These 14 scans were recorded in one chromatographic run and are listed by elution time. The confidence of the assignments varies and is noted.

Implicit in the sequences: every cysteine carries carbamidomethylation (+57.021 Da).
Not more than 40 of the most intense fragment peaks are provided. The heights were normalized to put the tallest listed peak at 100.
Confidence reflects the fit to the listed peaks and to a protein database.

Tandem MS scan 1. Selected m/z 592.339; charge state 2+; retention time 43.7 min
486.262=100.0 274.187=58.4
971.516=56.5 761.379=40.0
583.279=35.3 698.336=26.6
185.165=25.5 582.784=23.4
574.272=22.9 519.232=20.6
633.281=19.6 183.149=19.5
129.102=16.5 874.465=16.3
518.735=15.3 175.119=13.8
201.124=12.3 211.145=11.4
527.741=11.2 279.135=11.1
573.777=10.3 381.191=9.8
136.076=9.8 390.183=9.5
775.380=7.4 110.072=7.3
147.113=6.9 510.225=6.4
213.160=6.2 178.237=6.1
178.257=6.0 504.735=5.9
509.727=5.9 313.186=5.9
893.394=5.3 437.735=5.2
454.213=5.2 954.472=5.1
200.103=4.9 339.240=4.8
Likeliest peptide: LVPLKEDDVR
Posterior probability: 0.99
Other possibilities: none in contention
Modified residues: none; Specificity: one end was not made by the enzyme; Stretches of unproven order: L1-V2, E6-D8
Ion assignments: y(1) at 175.119; int PL-CO at 183.149; a(2) at 185.165; int PL at 211.145; b(2) at 213.160; y(2) at 274.187; int PLK at 339.240; y(6)^2 at 381.191; y(7)^2 at 437.735; y(8)^2 at 486.262; y(5) at 633.281; int PLKEDD at 698.336; y(6) at 761.379; y(7) at 874.465; y(8) at 971.516

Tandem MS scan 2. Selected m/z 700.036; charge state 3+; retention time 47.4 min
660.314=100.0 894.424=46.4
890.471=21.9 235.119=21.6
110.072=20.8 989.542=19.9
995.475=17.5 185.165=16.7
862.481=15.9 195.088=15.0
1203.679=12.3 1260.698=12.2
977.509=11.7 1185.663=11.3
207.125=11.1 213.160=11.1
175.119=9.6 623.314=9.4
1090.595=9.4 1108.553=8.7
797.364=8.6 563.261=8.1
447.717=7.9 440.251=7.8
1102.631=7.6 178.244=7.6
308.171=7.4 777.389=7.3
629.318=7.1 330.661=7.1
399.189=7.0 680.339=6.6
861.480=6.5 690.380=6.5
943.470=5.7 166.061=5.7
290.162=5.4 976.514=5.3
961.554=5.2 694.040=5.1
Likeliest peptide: VLTGDHGPLVLTPHPGEMAR as its M+1 isotope
Posterior probability: 0.99
Other possibilities: none in contention
Modified residues: none; Stretches of unproven order: V1-L2, T3-H6, G16-A19
Ion assignments: imm H at 110.072; y(1) at 175.119; a(2) at 185.165; int HG at 195.088; int PH-CO at 207.125; b(2) at 213.160; int PH at 235.119; y(6)^2 at 330.661; y(7)^2 at 399.189; y(8)^2 at 447.717; y(5) at 563.261; b(6) at 623.314; y(6) at 660.314; b(7) at 680.339; b(8) at 777.389; a(9) at 862.481; b(9) at 890.471; y(8) at 894.424; b(10) at 989.542; y(9) at 995.475; b(11) at 1102.631; y(10) at 1108.553; b(12)-H2O at 1185.663; b(12) at 1203.679

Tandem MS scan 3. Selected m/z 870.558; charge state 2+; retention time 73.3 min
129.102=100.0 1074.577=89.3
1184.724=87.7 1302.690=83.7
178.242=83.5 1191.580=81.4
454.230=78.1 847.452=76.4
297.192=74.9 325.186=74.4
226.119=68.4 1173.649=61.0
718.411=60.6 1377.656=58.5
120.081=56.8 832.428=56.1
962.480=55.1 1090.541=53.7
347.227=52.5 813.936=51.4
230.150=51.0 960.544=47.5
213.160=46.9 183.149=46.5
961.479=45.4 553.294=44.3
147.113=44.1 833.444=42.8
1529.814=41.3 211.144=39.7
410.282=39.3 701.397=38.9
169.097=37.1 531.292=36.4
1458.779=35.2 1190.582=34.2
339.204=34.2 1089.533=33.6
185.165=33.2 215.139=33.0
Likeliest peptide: LVLTKPLGTGIITTAIK as its M+1 isotope
Posterior probability: 0.60
Other possibilities: other [0.40]
Ion assignments: y(1)-H2O at 129.102; y(1) at 147.113; a(2) at 185.165; b(2) at 213.160; y(12) at 1184.724

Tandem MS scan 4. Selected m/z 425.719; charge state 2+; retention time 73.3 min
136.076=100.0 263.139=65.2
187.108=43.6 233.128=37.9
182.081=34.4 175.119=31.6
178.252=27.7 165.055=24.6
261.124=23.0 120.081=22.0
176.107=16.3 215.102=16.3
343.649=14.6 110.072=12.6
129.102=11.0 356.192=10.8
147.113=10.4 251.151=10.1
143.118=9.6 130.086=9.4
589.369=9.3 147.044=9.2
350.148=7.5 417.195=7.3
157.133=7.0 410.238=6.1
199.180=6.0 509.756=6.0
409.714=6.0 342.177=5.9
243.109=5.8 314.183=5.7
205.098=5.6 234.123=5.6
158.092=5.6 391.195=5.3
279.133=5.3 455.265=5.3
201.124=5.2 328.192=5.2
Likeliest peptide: unidentified

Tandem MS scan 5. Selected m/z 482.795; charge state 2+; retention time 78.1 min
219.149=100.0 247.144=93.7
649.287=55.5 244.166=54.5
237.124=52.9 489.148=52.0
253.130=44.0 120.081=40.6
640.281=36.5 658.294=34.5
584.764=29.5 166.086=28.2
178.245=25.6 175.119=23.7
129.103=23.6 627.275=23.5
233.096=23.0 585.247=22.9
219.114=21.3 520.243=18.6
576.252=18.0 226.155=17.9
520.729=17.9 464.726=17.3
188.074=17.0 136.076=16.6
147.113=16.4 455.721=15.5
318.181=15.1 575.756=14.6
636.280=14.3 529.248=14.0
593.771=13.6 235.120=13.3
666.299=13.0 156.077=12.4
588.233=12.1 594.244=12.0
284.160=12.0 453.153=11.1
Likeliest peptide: STLALILPH
Posterior probability: 0.35
Other possibilities: other [0.65]
Ion assignments: y(1) at 156.077; y(2)-H2O at 235.120; y(2) at 253.130; b(3)-H2O at 284.160

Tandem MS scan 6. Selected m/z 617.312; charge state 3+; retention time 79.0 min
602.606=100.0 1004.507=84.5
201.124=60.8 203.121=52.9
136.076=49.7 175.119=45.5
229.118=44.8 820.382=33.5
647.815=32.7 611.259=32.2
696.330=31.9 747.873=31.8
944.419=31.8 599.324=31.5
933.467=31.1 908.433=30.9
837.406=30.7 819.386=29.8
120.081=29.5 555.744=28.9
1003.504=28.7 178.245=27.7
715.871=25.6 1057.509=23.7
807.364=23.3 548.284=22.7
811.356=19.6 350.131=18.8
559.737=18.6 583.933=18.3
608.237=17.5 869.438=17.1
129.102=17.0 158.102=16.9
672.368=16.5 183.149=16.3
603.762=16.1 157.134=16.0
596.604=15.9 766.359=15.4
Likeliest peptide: MVDAYLVLHSGDFPER as its M+1 isotope
Posterior probability: 0.70
Other possibilities: other [0.30]
Ion assignments: imm F at 120.081; imm Y at 136.076; y(1) at 175.119; a(2) at 203.121; y(4) at 548.284; y(7) at 807.364; y(8) at 944.419; y(9) at 1057.509

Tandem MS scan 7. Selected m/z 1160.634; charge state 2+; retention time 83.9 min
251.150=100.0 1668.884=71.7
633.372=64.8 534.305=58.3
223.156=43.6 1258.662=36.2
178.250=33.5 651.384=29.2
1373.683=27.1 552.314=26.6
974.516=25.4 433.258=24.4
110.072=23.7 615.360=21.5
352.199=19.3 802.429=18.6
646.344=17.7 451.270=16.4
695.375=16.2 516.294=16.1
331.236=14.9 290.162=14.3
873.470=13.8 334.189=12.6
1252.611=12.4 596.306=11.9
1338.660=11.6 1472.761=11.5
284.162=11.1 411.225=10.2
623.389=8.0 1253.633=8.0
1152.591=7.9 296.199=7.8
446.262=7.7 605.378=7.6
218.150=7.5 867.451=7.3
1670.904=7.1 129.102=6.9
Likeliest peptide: HLTVTVPVVDGQVTAGVEADLAK as its M+1 isotope
Posterior probability: 0.99
Other possibilities: none in contention
Modified residues: none; Stretches of unproven order: H1-L2, P7-V8, G11-V13, G16-V17, E18-A19, A22-K23
Ion assignments: imm H at 110.072; y(1)-H2O at 129.102; y(2) at 218.150; a(2) at 223.156; b(2) at 251.150; int VPV at 296.199; y(3) at 331.236; b(3)-H2O at 334.189; b(3) at 352.199; int PVVD at 411.225; b(4)-H2O at 433.258; y(4) at 446.262; b(4) at 451.270; b(5)-H2O at 534.305; b(5) at 552.314; int PVVDGQ at 596.306; a(6) at 623.389; b(6)-H2O at 633.372; y(6) at 646.344; b(6) at 651.384; y(8) at 802.429; y(9) at 873.470; y(10) at 974.516; y(13) at 1258.662; y(14) at 1373.683; y(15) at 1472.761; y(17) at 1668.884

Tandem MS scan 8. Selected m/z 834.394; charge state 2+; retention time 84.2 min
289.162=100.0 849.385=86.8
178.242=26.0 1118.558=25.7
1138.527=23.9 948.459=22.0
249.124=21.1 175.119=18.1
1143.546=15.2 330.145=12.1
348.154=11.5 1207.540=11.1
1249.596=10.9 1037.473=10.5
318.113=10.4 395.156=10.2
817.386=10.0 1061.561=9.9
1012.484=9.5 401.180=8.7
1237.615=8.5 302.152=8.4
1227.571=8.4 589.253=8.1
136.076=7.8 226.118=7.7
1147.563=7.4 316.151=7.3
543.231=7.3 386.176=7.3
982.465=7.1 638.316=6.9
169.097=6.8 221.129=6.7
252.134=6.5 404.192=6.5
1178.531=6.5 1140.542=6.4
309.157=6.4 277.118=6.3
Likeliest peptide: EFAAMGLVPGGAYN[+0.9840]NR
Posterior probability: 0.95
Other possibilities: none in contention
Modified residues: deamidation on N14; Stretches of unproven order: E1-F2, G6-L7, P9-Y13
Ion assignments: imm Y at 136.076; y(1) at 175.119; a(2) at 249.124; b(2) at 277.118; y(2) at 289.162; int MGL at 302.152; b(3)-H2O at 330.145; b(3) at 348.154; y(3)-H2O at 386.176; b(4)-H2O at 401.180; y(3) at 404.192; y(8) at 849.385; y(9) at 948.459; b(11)-H2O at 1012.484; y(11) at 1118.558; y(12) at 1249.596

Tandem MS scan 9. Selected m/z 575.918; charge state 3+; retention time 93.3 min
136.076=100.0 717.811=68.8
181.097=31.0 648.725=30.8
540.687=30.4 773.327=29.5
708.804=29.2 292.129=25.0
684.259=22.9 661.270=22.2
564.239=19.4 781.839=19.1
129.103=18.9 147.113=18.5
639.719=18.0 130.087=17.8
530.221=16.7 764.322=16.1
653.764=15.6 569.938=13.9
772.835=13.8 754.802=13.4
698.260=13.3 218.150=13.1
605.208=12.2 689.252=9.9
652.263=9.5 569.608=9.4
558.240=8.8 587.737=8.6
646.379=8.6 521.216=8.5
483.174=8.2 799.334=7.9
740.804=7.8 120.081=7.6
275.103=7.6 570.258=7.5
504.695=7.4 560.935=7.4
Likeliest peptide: YQLFDMEDESVLAK + a calcium ion in place of two protons (+37.947 Da) (site open)
Posterior probability: 0.90
Other possibilities: none in contention
Ion assignments: imm F at 120.081; y(1)-H2O at 129.103; y(1)-NH3 at 130.087; imm Y at 136.076; y(1) at 147.113; y(2) at 218.150; b(2)-NH3 at 275.103; b(2) at 292.129; y(9)-H2O^2 at 521.216; y(9)^2 at 530.221; y(10)^2 at 587.737; y(6) at 646.379; y(11)-H2O^2 at 652.263; y(11)^2 at 661.270; y(12)-H2O^2 at 708.804; y(12)^2 at 717.811; y(13)-H2O^2 at 772.835; y(13)-NH3^2 at 773.327; y(13)^2 at 781.839

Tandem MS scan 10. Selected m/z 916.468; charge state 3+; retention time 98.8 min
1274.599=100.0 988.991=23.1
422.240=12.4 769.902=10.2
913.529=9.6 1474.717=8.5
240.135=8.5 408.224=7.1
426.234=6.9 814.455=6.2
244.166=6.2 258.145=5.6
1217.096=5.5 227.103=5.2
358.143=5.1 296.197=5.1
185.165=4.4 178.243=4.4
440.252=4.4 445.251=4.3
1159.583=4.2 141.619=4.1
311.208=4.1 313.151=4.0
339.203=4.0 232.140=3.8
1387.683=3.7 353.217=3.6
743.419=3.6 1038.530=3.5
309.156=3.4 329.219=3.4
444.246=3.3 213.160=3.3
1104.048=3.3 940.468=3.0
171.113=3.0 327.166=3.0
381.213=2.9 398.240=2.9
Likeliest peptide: VITPEMVPPEDYRPEVATIFEGTR as its M+1 isotope
Posterior probability: 0.90
Other possibilities: none in contention
Modified residues: none; Stretches of unproven order: V1-I2, P4-E5, P9-D11, Y12-R24
Ion assignments: a(2) at 185.165; b(2) at 213.160; b(3)-H2O at 296.197; y(13)^2 at 769.902; y(16)^2 at 940.468; y(17)^2 at 988.991; y(18)^2 at 1038.530; y(19)^2 at 1104.048; y(21)^2 at 1217.096

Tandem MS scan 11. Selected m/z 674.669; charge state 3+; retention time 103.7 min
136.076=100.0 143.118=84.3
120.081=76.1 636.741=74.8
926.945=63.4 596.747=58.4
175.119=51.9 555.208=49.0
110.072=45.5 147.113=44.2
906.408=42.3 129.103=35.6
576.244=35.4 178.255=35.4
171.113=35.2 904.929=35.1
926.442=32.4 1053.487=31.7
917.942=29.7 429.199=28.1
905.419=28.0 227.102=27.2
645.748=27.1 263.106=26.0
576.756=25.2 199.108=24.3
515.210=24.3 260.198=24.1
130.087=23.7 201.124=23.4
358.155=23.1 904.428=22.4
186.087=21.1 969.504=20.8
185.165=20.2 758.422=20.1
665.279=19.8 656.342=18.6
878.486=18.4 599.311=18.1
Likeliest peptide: unidentified

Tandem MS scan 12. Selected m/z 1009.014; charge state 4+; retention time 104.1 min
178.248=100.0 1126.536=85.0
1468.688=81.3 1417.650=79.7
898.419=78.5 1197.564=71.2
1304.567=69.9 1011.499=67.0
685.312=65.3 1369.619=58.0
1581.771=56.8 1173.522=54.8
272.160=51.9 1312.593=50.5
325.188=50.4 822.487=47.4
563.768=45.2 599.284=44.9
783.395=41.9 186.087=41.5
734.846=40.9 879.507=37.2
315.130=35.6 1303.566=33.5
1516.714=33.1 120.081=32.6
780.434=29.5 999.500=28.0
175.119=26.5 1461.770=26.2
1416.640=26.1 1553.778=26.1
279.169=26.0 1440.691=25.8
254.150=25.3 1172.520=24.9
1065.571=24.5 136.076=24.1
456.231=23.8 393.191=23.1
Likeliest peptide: LRPGVAGEVPAVFSMQGNIMQGNIESEFSYPLSLHQK as its M+2 isotope
Posterior probability: 0.55
Other possibilities: other [0.45]
Ion assignments: imm F at 120.081; imm Y at 136.076; b(3)-H2O^2 at 175.119; b(8) at 780.434; y(7) at 822.487; b(9) at 879.507

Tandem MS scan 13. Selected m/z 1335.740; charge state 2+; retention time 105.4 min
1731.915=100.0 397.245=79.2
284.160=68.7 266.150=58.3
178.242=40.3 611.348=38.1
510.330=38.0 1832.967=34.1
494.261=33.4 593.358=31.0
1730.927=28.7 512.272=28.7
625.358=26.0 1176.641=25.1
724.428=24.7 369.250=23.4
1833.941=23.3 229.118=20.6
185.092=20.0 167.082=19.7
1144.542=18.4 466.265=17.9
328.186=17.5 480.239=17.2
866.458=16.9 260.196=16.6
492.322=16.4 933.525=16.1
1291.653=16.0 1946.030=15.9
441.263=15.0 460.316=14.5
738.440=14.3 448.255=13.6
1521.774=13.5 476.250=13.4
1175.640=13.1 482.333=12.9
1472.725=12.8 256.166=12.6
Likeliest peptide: IDVPSVLLTPIMVDKDN[+0.9840]MVQTVIK as its M+1 isotope
Posterior probability: 0.60
Other possibilities: IDVPSVLLTPIMVDKDNMVQ[+0.9840]TVIK as its M+1 isotope [0.30]
Source protein: D-xylose-binding periplasmic protein (Moth_2022, Q2RGX1)
Ion assignments, taking the likeliest candidate: int PS-H2O at 167.082; int PS at 185.092; b(2) at 229.118; y(2) at 260.196; int VPS-H2O at 266.150; int VPS at 284.160; b(3) at 328.186; int PSVL at 397.245; y(4) at 460.316; b(5)-H2O at 494.261; int PSVLL at 510.330; b(5) at 512.272; b(6) at 611.348; b(7) at 724.428; y(15)^2 at 866.458; y(8) at 933.525; y(10) at 1176.641; y(11) at 1291.653; y(13) at 1521.774; y(15) at 1731.915; y(16) at 1832.967; b(17)-H2O at 1833.941; y(17) at 1946.030

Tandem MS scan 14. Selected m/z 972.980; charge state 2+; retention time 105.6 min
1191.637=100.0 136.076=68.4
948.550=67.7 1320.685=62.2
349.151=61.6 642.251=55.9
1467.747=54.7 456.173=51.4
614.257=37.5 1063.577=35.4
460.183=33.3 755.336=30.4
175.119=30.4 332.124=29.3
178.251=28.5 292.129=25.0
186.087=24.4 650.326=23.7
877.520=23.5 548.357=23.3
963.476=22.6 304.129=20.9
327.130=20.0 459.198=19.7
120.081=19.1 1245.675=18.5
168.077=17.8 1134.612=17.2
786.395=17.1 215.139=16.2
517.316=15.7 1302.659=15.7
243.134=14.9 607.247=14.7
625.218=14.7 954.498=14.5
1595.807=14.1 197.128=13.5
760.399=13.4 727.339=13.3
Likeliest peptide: QGYQFEGADASLELFLR as its M+1 isotope
Posterior probability: 0.99
Other possibilities: none in contention
Modified residues: none; Stretches of unproven order: Q1-G2, S11-E13, L14-L16
Ion assignments: imm F at 120.081; imm Y at 136.076; b(2)-H2O at 168.077; y(1) at 175.119; b(2) at 186.087; int LE-CO at 215.139; int LE at 243.134; int YQ at 292.129; b(3)-NH3 at 332.124; b(3) at 349.151; b(4)-H2O at 459.198; b(4)-NH3 at 460.183; y(4) at 548.357; b(5)-NH3 at 607.247; y(7) at 877.520; y(8) at 948.550; precursor-H2O^2 at 963.476; y(9) at 1063.577; y(10) at 1134.612; y(11) at 1191.637; y(12)-H2O at 1302.659; y(12) at 1320.685; y(13) at 1467.747; y(14) at 1595.807

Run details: Organism: Moorella thermoacetica ATCC 39073. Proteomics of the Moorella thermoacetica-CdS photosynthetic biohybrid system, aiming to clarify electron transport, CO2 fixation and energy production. Recorded for this sample: strain: ATCC 39073. Digestion enzyme: trypsin. How were the spectra acquired? On Orbitrap Fusion Lumos, using HCD.